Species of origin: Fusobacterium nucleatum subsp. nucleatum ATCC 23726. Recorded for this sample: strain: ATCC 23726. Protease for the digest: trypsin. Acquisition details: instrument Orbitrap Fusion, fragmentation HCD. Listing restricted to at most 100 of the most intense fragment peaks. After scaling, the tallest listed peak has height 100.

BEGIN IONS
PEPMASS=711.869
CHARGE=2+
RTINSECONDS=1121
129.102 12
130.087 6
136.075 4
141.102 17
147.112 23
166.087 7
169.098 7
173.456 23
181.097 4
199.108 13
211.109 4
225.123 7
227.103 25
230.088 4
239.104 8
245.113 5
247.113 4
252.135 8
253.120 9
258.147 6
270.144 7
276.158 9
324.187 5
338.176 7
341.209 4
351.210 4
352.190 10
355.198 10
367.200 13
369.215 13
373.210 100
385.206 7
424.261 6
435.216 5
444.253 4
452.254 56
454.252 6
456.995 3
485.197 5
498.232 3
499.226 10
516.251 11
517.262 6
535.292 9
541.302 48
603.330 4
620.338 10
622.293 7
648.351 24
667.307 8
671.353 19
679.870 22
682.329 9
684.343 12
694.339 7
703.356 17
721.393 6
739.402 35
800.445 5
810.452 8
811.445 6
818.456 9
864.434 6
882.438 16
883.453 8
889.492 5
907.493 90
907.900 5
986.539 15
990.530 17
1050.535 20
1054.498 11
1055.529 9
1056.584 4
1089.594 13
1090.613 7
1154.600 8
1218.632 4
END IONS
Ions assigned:
- 129.102: a1
- 130.087: y1-NH3
- 141.102: int. PA-CO
- 147.112: y1
- 169.098: int. PA
- 181.097: int. PT-H2O
- 199.108: int. PT
- 227.103: int. PE
- 252.135: int. APT-H2O
- 258.147: a2
- 270.144: int. APT
- 276.158: y2
- 355.198: y3-H2O
- 367.200: b3-H2O
- 373.210: y3
- 385.206: b3
- 444.253: y4
- 454.252: y9^2+
- 499.226: b4-NH3
- 516.251: b4
- 517.262: b10-NH3^2+
- 535.292: int. PAPTPA
- 541.302: y5
- 667.307: b6-NH3
- 684.343: b6
- 703.356: precursor-NH3^2+
- 721.393: y7-H2O
- 739.402: y7
- 810.452: y8
- 864.434: b8-H2O
- 882.438: b8
- 889.492: y9-H2O
- 907.493: y9
- 1050.535: b10
Ranked matches: {"[Formyl]-KEVMPAPTPAPEK": 0.30}
Precursor neutral mass: 1421.723 Da